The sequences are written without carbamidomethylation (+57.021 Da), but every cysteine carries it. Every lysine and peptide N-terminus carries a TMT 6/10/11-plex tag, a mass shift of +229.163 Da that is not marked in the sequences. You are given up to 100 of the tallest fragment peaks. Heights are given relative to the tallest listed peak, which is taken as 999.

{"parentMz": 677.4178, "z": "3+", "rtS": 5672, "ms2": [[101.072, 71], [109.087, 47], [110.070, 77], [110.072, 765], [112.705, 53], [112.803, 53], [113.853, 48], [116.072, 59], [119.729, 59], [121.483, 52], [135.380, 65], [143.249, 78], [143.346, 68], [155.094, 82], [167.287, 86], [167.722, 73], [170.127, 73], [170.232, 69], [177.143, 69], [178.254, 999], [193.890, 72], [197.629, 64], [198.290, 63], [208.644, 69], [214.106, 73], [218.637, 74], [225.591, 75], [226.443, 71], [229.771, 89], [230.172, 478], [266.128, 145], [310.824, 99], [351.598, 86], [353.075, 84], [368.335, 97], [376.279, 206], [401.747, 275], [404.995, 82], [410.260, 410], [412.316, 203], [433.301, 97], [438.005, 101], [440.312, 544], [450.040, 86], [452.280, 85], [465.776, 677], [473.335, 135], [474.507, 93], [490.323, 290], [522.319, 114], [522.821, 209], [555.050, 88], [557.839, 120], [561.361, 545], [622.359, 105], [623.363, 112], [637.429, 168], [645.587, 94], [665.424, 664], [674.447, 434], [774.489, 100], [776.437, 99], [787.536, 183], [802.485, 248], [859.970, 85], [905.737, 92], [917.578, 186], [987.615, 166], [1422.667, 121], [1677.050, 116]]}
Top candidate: PIPQHQLAEIIANK (confident)
Mods: only the fixed ones | Formula: C87[13C]8H158N22[15N]2O24 | Monoisotopic mass: 2029.2090 Da | Matched intensity: 55% | Bond coverage: 11 of 13 | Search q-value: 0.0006 | Protein match: Diguanylate cyclase/phosphodiesterase with PAS/PAC sensor(S) (Dhaf_4544, B8FWP7) | Position in protein: 570-583 | Species: Desulfitobacterium hafniense
Interpreted peaks:
ion	m/z
immonium Q	101.07
immonium H	110.07
cleaved tag	230.17
int(QH)	266.13
y1	376.28
b5++	401.75
a2	412.32
b2	440.31
b6++	465.78
y2	490.32
b7++	522.32
b8++	557.84
y3	561.36
b9++	622.36
a4	637.43
b4	665.42
y4	674.45
a5	774.49
y5	787.54
b5	802.49
y7	987.62

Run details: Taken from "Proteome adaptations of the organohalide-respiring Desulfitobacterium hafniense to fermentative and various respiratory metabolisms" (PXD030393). Taxonomy: Desulfitobacterium hafniense DCB-2. Sample details: strain: DCB-2; material: cells; extract: OFF-Gel peptide fraction; fraction: 09. The proteins had been digested by trypsin. MS2 spectra: HCD, acquired on Orbitrap Fusion Lumos.